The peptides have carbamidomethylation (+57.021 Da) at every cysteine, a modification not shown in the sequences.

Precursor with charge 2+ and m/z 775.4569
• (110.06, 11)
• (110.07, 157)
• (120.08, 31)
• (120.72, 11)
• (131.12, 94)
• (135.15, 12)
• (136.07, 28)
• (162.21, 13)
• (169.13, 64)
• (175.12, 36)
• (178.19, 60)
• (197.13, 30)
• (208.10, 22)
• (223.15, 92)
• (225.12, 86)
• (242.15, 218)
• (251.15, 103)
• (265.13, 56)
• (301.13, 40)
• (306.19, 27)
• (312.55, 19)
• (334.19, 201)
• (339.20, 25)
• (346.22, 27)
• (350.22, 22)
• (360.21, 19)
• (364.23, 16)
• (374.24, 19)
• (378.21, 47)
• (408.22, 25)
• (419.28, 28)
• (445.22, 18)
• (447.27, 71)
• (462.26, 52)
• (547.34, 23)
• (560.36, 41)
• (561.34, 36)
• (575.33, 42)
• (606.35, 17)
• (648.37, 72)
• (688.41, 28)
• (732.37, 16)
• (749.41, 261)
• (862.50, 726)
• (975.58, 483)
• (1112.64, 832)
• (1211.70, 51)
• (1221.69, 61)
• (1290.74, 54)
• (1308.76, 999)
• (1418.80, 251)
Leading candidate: IQPVHILTSVSSLR
Probability correct: 0.99
Formula: C69H120N20O20
Matched intensity: 87%
Bond coverage: 10 of 13
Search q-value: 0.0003
Stretches of unproven order: I1-Q2, S11-L13
Peak annotations: 1308.76 [y12]; 1112.64 [y10]; 862.50 [y8]; 975.58 [y9]; 749.41 [y7]; 1418.80 [y13-H2O]; 242.15 [b2]; 334.19 [internal-PVH]; 110.07 [immonium H]; 251.15 [internal-HI]; 223.15 [internal-HI-CO]; 225.12 [b2-NH3]; 648.37 [y6]; 447.27 [internal-PVHI]; 169.13 [internal-PV-CO]; 1290.74 [y12-H2O]; 462.26 [y4]; 1211.70 [y11]; 575.33 [b5]; 175.12 [y1]; 561.34 [y5]; 197.13 [internal-PV]; 688.41 [b6]; 339.20 [b3]; 350.22 [internal-VHI]; 606.35 [y11^2+]; 364.23 [internal-HIL]

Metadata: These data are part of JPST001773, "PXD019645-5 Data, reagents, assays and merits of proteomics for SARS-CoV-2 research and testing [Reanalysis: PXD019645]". The proteins had been digested by trypsin. Note that the instrument was Orbitrap Fusion Lumos.